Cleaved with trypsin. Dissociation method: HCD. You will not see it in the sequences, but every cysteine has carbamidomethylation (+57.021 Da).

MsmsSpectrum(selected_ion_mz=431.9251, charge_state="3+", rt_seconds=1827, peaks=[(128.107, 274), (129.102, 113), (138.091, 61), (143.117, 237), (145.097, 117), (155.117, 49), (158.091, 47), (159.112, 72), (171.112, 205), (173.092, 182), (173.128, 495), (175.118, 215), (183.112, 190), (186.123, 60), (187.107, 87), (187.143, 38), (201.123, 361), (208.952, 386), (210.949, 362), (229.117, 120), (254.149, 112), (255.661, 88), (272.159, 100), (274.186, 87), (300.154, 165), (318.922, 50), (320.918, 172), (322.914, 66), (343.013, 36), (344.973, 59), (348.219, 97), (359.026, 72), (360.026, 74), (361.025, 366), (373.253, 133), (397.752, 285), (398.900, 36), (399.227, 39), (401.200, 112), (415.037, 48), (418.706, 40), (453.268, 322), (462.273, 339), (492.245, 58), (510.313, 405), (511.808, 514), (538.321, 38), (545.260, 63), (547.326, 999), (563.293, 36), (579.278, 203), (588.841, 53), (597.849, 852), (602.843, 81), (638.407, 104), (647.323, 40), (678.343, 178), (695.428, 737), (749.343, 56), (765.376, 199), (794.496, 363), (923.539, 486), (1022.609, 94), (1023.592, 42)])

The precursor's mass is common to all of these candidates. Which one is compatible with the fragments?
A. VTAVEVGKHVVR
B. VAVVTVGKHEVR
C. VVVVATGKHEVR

Choose A, VTAVEVGKHVVR. Counting the matched b and y ions gives 18 for A, 4 for B and 3 for C.

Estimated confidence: 0.99
Labelled peaks: 175.12 = y1; 274.19 = y2; 373.25 = y3; 510.31 = y4; 255.66 = y4++; 638.41 = y5; 695.43 = y6; 348.22 = y6++; 794.50 = y7; 397.75 = y7++; 923.54 = y8; 462.27 = y8++; 1022.61 = y9; 511.81 = y9++; 547.33 = y10++; 597.85 = y11++; 398.90 = y11+++; 201.12 = b2; 272.16 = b3; 158.09 = y1-NH3; 453.27 = y8-H2O++; 538.32 = y10-H2O++; 588.84 = y11-H2O++; 183.11 = b2-H2O; 254.15 = b3-H2O; 173.13 = a2; 143.12 = AV-CO internal; 145.10 = TA-CO internal; 171.11 = AV internal; 173.09 = TA internal; 186.12 = GK internal; 229.12 = VE internal; 300.15 = AVE internal; 401.20 = TAVE internal